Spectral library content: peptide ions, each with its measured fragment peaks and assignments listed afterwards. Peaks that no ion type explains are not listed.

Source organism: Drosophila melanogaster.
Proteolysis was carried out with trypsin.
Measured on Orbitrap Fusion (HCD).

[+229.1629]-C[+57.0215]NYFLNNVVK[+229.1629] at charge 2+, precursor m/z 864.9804
230.169 [1.000] <tag ion>, 362.205 [0.233] <a1>, 376.275 [0.854] <y1>, 390.201 [0.275] <b1>, 458.291 [0.073] <y6++>, 475.344 [0.452] <y2>,
476.250 [0.150] <a2>, 504.243 [0.337] <b2>, 574.412 [0.124] <y3>, 639.312 [0.363] <a3>, 667.306 [0.658] <b3>, 688.454 [0.211] <y4>,
786.383 [0.211] <a4>, 802.498 [0.321] <y5>, 814.377 [0.537] <b4>, 856.469 [0.338] <parent-NH3++>, 915.578 [0.166] <y6>, 927.456 [0.345] <b5>,
1041.501 [0.292] <b6>, 1062.649 [0.143] <y7>, 1127.550 [0.177] <a7>, 1155.544 [0.454] <b7>, 1237.589 [0.092] <b8-NH3>, 1254.617 [0.213] <b8>,
1353.686 [0.108] <b9>
Assignment confidence: 99%

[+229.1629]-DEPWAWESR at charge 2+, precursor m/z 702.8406
112.087 [0.133] <immonium R-NH3>, 158.092 [0.350] <y1-NH3>, 159.091 [1.000] <immonium W>, 175.119 [0.792] <y1>, 230.170 [0.475] <tag ion>, 245.124 [0.157] <y2-NH3>,
256.144 [0.165] <PW-CO internal>, 258.123 [0.129] <WA internal>, 262.150 [0.862] <y2>, 284.139 [0.203] <PW internal>, 316.129 [0.079] <WE internal>, 345.197 [0.659] <b1>,
355.176 [0.245] <PWA internal>, 391.193 [0.073] <y3>, 446.244 [0.450] <a2>, 474.239 [0.618] <b2>, 560.246 [0.089] <y4-NH3>, 571.292 [0.266] <b3>,
577.272 [0.112] <y4>, 648.309 [0.143] <y5>, 670.299 [0.081] <PWAWE internal>, 693.831 [0.068] <parent-H2O++>, 729.377 [0.323] <a4>, 757.372 [0.480] <b4>,
800.413 [0.231] <a5>, 828.409 [0.767] <b5>, 834.387 [0.081] <y6>, 913.428 [0.060] <y7-H2O>, 914.416 [0.075] <y7-NH3>, 931.441 [0.979] <y7>,
986.491 [0.118] <a6>, 1014.484 [0.173] <b6>, 1042.472 [0.172] <y8-H2O>, 1060.483 [0.553] <y8>, 1143.529 [0.114] <b7>
Assignment confidence: 99%